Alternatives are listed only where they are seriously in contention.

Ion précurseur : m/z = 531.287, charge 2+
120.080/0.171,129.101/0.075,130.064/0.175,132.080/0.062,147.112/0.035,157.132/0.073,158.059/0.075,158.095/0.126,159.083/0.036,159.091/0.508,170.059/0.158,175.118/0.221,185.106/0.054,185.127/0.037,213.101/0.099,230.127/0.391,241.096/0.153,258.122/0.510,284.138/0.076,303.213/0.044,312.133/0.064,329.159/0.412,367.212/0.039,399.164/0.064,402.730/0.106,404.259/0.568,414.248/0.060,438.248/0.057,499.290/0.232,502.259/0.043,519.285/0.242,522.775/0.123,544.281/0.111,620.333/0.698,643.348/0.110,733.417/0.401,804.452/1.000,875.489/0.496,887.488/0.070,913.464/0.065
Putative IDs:
#1 WAAITDTKR (confident, 99%)
Modified residues: none
Elemental formula: C47H76N14O14
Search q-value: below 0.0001
Protein's organism: Flavobacterium johnsoniae
Measured neutral mass: 1060.559 Da
Order taken from the database: none
Ion assignments: y7 (804.452); y5 (620.333); y3 (404.259); b2 (258.122); imm. W (159.091); y8 (875.489); b3 (329.159); y6 (733.417); a2 (230.127); y4 (519.285); y1 (175.118); parent-NH3++ (522.775); y7++ (402.730); internal-AI-CO (157.132); y8++ (438.248); y2 (303.213); y4-NH3 (502.259); y6++ (367.212); internal-AI (185.127)

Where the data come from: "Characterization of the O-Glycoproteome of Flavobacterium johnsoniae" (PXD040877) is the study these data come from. The origin of the sample is Flavobacterium johnsoniae UW101. Sample conditions: strain: UW101; material: soluble fraction; extract: SDS-PAGE gel bands, trypsin digest. Peptides were produced with trypsin as the protease. Mass spectrometer: Orbitrap Fusion Lumos.